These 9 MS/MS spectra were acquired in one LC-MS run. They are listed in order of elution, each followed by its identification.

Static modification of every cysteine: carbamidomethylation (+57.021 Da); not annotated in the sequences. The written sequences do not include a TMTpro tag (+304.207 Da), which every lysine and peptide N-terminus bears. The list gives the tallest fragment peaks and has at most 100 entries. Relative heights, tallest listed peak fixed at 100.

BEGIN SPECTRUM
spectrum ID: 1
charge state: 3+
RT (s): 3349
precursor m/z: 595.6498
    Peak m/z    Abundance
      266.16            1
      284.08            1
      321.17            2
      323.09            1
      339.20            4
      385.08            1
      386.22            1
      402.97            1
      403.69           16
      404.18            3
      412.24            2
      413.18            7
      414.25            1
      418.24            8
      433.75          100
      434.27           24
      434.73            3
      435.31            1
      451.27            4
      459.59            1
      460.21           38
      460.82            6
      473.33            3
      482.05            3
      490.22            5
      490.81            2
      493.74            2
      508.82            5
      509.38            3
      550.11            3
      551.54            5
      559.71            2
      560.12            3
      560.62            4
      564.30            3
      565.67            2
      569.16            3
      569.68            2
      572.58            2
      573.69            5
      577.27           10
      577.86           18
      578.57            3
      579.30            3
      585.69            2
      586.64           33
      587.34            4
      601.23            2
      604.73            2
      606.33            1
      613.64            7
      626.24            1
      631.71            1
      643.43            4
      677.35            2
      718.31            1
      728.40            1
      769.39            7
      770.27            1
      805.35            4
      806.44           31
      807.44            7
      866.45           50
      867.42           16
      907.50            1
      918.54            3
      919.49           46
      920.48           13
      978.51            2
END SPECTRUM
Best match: TEAAELPPAPEEAR
Match probability: 99%
Competing matches: nothing close
Mods: only the fixed ones | Backbone bonds with an ion: 4 of 13 | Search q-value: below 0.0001 | Species: Streptomyces formicae
Ions assigned:
ion	m/z
b5^2	403.69
y8^2	433.75
b6^2	460.21
y9^2	490.22
b7^2	508.82
y5	601.23
y7	769.39
y7 iso1	770.27
b5	806.44
b5 iso1	807.44
y8	866.45
y8 iso1	867.42
b6	919.49
b6 iso1	920.48

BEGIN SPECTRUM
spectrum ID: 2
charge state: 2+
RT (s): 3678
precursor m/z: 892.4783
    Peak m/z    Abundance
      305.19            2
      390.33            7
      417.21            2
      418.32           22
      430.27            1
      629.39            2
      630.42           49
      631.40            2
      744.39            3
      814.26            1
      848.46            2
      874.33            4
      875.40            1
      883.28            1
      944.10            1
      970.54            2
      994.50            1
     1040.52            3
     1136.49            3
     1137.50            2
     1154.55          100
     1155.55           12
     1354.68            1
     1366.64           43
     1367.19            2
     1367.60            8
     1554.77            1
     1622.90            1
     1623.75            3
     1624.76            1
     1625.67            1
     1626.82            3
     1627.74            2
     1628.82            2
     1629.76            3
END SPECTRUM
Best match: LPDPSPEGQEALAR
Match probability: 90%
Competing matches: nothing close
Mods: only the fixed ones | Backbone bonds with an ion: 5 of 13 | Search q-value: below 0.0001 | Species: Streptomyces formicae
Ions assigned:
ion	m/z
a1	390.33
b1	418.32
y4	430.27
b3	630.42
b3 iso1	631.40
y7	744.39
y9	970.54
y11-H2O	1136.49
y11	1154.55
y11 iso1	1155.55
b10	1354.68
y13	1366.64

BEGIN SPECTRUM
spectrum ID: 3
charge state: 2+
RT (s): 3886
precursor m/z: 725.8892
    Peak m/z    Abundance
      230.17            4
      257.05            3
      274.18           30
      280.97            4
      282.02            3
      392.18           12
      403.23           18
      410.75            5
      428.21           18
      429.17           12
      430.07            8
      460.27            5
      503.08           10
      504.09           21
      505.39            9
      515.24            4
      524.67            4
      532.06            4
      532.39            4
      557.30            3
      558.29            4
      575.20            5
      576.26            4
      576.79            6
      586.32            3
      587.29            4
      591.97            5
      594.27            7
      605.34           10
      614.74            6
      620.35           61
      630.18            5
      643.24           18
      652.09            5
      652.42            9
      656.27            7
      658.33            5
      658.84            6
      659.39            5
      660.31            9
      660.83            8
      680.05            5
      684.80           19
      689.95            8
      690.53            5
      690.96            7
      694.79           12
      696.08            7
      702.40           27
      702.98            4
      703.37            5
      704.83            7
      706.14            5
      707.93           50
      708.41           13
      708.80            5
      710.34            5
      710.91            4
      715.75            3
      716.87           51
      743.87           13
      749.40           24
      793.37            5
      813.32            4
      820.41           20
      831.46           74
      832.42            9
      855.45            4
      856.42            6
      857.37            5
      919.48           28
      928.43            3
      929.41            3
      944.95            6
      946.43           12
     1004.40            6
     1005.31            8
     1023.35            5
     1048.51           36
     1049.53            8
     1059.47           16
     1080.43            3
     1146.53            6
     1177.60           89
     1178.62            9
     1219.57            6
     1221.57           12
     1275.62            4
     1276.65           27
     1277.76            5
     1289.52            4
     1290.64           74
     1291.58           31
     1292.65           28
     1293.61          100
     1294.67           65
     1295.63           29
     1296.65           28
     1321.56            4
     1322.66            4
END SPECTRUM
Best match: SLDEAVEEVR
Match probability: 99%
Competing matches: nothing close
Mods: only the fixed ones | Backbone bonds with an ion: 9 of 9 | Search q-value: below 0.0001 | Species: Streptomyces formicae
Ions assigned:
ion	m/z
y2	274.18
b1	392.18
y3	403.23
b2	505.39
y4-NH3	515.24
y4	532.39
b3	620.35
y6	702.40
precursor-H2O^2	716.87
b4	749.40
y7-H2O	813.32
b5	820.41
y7	831.46
y7 iso1	832.42
b6	919.48
y8-H2O	928.43
y8	946.43
b7	1048.51
b7 iso1	1049.53
y9	1059.47
b8	1177.60
b8 iso1	1178.62
b9	1276.65
b9 iso1	1277.76

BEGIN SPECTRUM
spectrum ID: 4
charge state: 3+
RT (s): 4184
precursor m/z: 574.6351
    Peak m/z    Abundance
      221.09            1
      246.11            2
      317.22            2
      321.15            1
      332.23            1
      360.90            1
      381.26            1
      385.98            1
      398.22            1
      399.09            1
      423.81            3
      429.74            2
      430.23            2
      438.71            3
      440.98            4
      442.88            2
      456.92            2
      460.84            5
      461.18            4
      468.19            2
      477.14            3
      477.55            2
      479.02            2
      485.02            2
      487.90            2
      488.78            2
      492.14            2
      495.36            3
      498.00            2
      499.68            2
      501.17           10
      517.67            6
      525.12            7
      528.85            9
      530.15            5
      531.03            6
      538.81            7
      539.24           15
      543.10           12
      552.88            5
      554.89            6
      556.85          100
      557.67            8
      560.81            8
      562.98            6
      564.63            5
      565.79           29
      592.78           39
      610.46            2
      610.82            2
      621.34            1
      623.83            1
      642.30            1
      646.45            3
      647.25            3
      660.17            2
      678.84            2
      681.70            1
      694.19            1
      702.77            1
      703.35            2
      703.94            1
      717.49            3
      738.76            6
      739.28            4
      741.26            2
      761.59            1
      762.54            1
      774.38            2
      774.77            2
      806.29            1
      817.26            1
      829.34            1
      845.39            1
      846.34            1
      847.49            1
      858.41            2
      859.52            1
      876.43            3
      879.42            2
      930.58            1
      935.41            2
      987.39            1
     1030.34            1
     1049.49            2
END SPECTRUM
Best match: LIDAEDTDDLAAR
Match probability: 90%
Competing matches: nothing close
Mods: only the fixed ones | Backbone bonds with an ion: 5 of 12 | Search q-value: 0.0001 | Species: Streptomyces formicae
Ions assigned:
ion	m/z
y4	430.23
y8^2	438.71
y10^2	539.24
b3	646.45
b4	717.49
b12^2	774.38
y8	876.43

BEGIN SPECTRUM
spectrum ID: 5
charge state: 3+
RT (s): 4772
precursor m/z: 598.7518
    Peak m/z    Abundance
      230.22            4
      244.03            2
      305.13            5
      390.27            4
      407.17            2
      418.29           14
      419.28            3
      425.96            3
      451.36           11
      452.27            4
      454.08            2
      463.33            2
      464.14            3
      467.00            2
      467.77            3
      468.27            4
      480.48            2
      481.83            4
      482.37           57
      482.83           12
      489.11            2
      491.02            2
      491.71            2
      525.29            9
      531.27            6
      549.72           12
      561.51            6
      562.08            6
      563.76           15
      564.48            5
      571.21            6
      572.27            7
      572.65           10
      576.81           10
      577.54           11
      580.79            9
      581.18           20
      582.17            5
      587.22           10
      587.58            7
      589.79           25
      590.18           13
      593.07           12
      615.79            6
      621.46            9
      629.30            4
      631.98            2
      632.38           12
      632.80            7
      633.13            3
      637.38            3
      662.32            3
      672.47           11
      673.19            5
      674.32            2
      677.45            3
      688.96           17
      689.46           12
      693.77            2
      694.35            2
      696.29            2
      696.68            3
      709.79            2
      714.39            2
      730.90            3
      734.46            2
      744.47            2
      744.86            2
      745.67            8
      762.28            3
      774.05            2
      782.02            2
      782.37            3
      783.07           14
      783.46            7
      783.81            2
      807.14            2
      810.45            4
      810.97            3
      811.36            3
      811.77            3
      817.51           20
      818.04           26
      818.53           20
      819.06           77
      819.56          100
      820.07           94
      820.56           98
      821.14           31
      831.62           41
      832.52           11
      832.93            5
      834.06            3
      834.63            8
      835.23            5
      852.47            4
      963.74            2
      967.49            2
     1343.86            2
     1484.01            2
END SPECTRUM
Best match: IIKPLGLK
Match probability: 99%
Competing matches: nothing close
Mods: only the fixed ones | Backbone bonds with an ion: 7 of 7 | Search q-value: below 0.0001
Ions assigned:
ion	m/z
a1	390.27
b1	418.29
b1 iso1	419.28
y1	451.36
y1 iso1	452.27
b3^2	482.37
y2	564.48
b5^2	587.22
precursor-H2O^3	593.07
y3	621.46
y6^2	632.38
b7^2	672.47
y7^2	688.96
y4	734.46
y5	831.62
y5 iso1	832.52
b3	963.74
b7	1343.86

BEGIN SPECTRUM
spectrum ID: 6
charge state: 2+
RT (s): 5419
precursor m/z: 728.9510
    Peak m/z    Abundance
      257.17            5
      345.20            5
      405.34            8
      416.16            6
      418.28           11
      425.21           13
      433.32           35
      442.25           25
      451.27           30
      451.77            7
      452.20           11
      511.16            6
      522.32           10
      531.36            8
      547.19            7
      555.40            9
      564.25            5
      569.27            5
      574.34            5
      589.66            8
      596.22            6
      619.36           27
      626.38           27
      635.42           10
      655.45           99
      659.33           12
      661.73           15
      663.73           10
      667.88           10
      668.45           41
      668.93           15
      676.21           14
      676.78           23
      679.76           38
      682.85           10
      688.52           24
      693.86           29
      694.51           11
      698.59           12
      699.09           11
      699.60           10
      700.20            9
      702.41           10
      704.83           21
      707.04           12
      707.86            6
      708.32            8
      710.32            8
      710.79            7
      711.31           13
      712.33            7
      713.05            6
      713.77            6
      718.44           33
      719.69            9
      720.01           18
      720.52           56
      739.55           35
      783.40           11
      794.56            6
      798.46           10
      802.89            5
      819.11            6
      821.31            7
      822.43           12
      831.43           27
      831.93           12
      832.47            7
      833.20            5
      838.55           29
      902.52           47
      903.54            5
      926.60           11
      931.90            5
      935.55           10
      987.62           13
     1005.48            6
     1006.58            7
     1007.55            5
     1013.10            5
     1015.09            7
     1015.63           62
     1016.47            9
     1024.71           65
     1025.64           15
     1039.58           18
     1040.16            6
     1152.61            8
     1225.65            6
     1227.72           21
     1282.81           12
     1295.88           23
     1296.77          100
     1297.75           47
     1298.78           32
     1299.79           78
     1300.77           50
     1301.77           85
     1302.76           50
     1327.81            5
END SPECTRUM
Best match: QWVLALPAVR
Match probability: 99%
Competing matches: nothing close
Mods: only the fixed ones | Backbone bonds with an ion: 8 of 9 | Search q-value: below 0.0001 | Species: Streptomyces formicae
Ions assigned:
ion	m/z
y2-NH3	257.17
y3	345.20
a1	405.34
y4-NH3	425.21
b1	433.32
y4	442.25
y5	555.40
b2	619.36
y6	626.38
b3	718.44
precursor-H2O^2	720.01
y7	739.55
b4	831.43
y8	838.55
b5	902.52
b5 iso1	903.54
a6	987.62
y9-H2O	1006.58
b6	1015.63
b6 iso1	1016.47
y9	1024.71
y9 iso1	1025.64
b9	1282.81

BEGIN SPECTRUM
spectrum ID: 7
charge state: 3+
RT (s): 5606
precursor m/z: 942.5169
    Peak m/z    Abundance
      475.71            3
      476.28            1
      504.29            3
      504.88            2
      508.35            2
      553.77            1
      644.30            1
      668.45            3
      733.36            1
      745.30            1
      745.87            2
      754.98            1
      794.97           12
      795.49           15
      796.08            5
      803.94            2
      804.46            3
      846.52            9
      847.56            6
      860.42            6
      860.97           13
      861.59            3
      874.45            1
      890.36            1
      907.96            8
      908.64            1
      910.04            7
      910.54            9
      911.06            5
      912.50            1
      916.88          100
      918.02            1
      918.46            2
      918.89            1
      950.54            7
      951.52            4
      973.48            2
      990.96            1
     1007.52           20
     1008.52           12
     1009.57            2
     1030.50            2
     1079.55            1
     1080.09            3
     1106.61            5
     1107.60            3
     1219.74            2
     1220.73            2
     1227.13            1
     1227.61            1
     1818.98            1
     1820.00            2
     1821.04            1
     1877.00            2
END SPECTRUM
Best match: LSVEIPDNSFTVIVGPNACGK
Match probability: 90%
Competing matches: nothing close
Mods: only the fixed ones | Backbone bonds with an ion: 7 of 20 | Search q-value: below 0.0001 | Species: Streptomyces formicae
Ions assigned:
ion	m/z
y6^2	475.71
y7^2	504.29
y2	508.35
y3	668.45
b12-H2O^2	794.97
b5	846.52
b5 iso1	847.56
b13^2	860.97
b14^2	910.04
y6	950.54
y6 iso1	951.52
y7	1007.52
y7 iso1	1008.52
y8	1106.61
y8 iso1	1107.60
y9	1219.74
y9 iso1	1220.73
b14	1818.98

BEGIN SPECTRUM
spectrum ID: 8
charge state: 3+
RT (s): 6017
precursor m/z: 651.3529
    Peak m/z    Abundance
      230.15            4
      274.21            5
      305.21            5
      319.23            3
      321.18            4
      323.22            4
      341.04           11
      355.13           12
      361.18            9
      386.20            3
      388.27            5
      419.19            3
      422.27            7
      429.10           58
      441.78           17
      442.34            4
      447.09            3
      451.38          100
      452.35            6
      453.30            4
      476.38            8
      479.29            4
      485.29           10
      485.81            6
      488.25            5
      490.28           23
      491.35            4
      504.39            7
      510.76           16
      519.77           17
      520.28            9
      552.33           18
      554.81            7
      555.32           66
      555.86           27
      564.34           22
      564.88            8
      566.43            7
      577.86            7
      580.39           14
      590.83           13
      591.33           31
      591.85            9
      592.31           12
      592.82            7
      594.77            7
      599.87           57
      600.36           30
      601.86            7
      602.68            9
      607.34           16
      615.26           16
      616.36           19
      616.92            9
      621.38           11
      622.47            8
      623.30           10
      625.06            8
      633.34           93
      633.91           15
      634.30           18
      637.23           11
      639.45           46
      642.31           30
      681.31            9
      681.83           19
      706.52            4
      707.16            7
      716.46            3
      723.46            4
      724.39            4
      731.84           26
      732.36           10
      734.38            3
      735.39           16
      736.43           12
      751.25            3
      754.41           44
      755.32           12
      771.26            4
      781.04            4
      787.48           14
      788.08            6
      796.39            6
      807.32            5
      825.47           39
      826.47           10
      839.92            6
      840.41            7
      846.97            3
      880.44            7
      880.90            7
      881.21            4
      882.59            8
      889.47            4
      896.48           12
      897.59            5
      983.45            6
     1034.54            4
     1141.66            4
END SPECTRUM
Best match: FLGLFSSAAYTESVR
Match probability: 90%
Competing matches: nothing close
Mods: only the fixed ones | Backbone bonds with an ion: 11 of 14 | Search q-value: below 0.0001
Ions assigned:
ion	m/z
y2	274.21
y3	361.18
y4	490.28
y4 iso1	491.35
b8-H2O^2	555.32
b8^2	564.34
b9-H2O^2	590.83
y5	591.33
b9^2	599.87
b10^2	681.31
b11^2	731.84
b4	735.39
y6	754.41
y6 iso1	755.32
b12-H2O^2	787.48
y7	825.47
y7 iso1	826.47
b13^2	839.92
b5	882.59
b14^2	889.47
y8	896.48
y8 iso1	897.59
y9	983.45

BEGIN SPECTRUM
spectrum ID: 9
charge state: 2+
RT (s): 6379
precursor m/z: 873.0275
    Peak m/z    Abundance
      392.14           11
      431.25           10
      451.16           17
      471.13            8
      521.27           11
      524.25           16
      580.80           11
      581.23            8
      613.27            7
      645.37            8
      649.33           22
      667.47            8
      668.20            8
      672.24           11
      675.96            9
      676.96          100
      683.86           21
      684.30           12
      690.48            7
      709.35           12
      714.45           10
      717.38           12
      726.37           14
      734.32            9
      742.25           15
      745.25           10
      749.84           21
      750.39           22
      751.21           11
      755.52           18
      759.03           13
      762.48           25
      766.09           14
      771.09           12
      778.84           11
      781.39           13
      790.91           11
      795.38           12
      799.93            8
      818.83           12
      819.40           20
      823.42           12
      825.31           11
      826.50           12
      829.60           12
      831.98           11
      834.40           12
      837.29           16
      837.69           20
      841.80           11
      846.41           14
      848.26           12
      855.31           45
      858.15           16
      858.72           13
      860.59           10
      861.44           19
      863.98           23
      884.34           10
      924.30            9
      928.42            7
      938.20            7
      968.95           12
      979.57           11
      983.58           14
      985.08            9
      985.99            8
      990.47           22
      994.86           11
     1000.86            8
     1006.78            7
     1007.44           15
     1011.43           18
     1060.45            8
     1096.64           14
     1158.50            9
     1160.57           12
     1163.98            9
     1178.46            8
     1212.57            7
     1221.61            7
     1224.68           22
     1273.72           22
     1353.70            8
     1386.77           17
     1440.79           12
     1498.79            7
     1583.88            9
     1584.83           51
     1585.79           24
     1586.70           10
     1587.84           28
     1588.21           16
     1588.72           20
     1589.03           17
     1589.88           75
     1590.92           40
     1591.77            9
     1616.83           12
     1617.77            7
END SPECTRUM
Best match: SEQLVEGLLLLAR
Match probability: 99%
Competing matches: nothing close
Mods: only the fixed ones | Backbone bonds with an ion: 9 of 12 | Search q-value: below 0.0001
Ions assigned:
ion	m/z
b1	392.14
b2	521.27
b3	649.33
a4	734.32
y7	755.52
b4	762.48
b5	861.44
precursor-H2O^2	863.98
y9	983.58
b6	990.47
y10	1096.64
b8	1160.57
y11	1224.68
b9	1273.72
y12	1353.70
b10	1386.77

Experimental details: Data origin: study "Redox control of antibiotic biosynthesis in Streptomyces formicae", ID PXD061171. Material from Streptomyces formicae was analysed. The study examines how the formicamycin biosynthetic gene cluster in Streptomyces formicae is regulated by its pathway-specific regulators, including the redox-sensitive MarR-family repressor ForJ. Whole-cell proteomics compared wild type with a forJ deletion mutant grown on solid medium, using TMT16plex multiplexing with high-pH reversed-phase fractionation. Sample details: material: whole-cell biomass; medium: SFM agar; time: 5 days growth. Digest: trypsin. Acquisition: CID on Orbitrap Eclipse. Fragment masses are of low resolution, good to about 0.5 m/z.